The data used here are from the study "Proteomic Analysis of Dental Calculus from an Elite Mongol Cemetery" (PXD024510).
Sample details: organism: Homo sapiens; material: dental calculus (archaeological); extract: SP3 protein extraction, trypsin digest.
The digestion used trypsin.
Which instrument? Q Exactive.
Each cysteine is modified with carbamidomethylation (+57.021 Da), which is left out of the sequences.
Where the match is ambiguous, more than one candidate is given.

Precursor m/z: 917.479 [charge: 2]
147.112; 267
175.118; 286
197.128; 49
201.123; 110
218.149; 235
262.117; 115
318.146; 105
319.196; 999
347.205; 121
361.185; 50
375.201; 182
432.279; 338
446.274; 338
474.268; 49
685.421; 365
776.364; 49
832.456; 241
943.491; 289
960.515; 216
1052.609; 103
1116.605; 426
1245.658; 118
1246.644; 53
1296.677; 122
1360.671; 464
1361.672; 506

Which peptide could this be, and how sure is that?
{"VGFGLDEGVQM[Oxidation]GPVITAK": "very high, 99%"}

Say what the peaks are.
| m/z | ion |
|---|---|
| 147.11 | y1 |
| 197.13 | internal PV |
| 201.12 | y2-17 |
| 218.15 | y2 |
| 262.12 | internal GFG |
| 319.20 | y3 |
| 361.19 | b4 |
| 375.20 | internal GFGL |
| 432.28 | y4 |
| 446.27 | a5 |
| 474.27 | b5 |
| 685.42 | y7 |
| 832.46 | y8 |
| 943.49 | y9-17 |
| 960.52 | y9 |
| 1052.61 | y11-64 |
| 1116.61 | y11 |
| 1296.68 | y13-64 |
| 1360.67 | y13 |
| 1361.67 | y13+i |

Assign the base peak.
Assignment for m/z 319.196: y3, i.e. the last 3 residues (TAK), charge 1+.

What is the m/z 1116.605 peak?
The peak at m/z 1116.605 is assigned to y11, which represents the last 11 residues (GVQMGPVITAK), charge 1+.